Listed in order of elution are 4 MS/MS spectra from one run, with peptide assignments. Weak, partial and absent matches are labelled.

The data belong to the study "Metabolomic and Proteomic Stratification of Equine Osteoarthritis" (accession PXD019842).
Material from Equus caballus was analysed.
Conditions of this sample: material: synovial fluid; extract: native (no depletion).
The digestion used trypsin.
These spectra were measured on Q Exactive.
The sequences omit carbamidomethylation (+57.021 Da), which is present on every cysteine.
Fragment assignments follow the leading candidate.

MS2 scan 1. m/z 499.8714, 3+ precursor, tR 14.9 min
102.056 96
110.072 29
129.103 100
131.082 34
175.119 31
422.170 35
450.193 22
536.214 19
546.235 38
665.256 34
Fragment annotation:
102.06 → imm(E)
129.10 → y1-H2O
422.17 → y3
536.21 → y4
546.24 → b5
665.26 → y5
Ranked matches:
1) KCAADESAENCDK - 90%
Modifications: only the fixed ones
Mass error: +3.5 ppm
Share of listed intensity explained: 74%
Cleavages seen: 4 of 12
Precursor neutral mass: 1496.592 Da
Residues the ladder does not order: K1-D5, E6-A8, C11-K13

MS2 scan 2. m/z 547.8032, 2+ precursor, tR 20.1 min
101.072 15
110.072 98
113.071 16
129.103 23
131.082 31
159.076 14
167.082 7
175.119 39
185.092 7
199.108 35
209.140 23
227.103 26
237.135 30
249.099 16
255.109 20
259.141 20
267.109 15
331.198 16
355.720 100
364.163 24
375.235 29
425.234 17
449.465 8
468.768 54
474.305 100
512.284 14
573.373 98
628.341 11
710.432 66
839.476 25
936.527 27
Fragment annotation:
110.07 → imm(H)
131.08 → a2
159.08 → b2
167.08 → int SP-H2O
175.12 → y1
185.09 → int SP
199.11 → int PE-CO
209.14 → int HV-CO
227.10 → int PE
237.14 → int HV
249.10 → int EH-H2O
259.14 → y2-NH3
267.11 → int EH
355.72 → y6++
364.16 → int PEH
375.24 → y3
468.77 → y8++
474.31 → y4
512.28 → y9++
573.37 → y5
710.43 → y6
839.48 → y7
936.53 → y8
Ranked matches:
1) ASPEHVVVTR - 99%
Modifications: none
Mass error: +3.5 ppm
Share of listed intensity explained: 88%
Cleavages seen: 8 of 9
Precursor neutral mass: 1093.592 Da
Residues the ladder does not order: V8-T9

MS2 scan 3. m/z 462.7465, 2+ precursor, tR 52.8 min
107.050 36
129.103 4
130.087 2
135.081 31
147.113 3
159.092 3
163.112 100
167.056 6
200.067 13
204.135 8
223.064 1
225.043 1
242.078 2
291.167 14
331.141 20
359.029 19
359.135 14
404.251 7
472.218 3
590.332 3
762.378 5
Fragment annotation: none
Ranked matches: unidentified
Precursor neutral mass: 923.478 Da

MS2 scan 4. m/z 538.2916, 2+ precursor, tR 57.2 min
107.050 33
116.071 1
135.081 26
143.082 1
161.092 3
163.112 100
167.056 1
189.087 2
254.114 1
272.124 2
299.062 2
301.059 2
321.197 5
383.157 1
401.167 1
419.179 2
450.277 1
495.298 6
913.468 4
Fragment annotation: none
Ranked matches: not identified
Precursor neutral mass: 1074.569 Da